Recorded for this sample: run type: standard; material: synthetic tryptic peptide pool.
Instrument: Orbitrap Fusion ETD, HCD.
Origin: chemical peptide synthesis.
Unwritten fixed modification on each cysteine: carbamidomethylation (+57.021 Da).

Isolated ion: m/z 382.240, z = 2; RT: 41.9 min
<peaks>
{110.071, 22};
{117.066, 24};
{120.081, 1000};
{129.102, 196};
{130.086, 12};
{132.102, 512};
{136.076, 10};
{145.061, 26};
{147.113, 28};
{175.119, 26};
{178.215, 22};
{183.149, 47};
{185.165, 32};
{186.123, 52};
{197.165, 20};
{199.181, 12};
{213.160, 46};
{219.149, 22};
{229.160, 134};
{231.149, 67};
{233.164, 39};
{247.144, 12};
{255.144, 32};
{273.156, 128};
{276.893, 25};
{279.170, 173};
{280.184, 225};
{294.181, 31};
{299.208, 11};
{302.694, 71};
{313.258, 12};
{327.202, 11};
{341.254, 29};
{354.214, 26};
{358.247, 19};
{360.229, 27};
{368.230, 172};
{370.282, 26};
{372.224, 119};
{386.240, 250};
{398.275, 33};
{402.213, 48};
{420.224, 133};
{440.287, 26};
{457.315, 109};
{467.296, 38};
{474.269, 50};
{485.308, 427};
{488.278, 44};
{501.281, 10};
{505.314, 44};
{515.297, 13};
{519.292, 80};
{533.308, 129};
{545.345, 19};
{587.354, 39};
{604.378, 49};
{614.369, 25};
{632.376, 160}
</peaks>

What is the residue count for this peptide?
7 residues.

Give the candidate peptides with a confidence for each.
SGKLVFL - 0.98

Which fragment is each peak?
  120.081 immonium F
  132.102 y1
  485.308 b5
  386.240 b4
  279.170 y2
  368.230 b4-H2O
  632.376 b6
  273.156 b3
  457.315 a5
  186.123 int GK
  604.378 a6
  213.160 int LV
  467.296 b5-H2O
  398.275 int GKLV
  185.165 int LV-CO
  255.144 b3-H2O
  341.254 int KLV
  360.229 y3-H2O
  145.061 b2
  614.369 b6-H2O
  117.066 a2
  219.149 int VF-CO
  358.247 a4
  247.144 int VF
  299.208 int GKL

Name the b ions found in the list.
b2, b3, b4, b5 and b6.

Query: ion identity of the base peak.
Ion immonium F is the peak at m/z 120.081: the immonium ion of phenylalanine.

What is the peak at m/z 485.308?
m/z: 485.308 | Ion: b5 | Description: the first 5 residues (SGKLV), charge 1+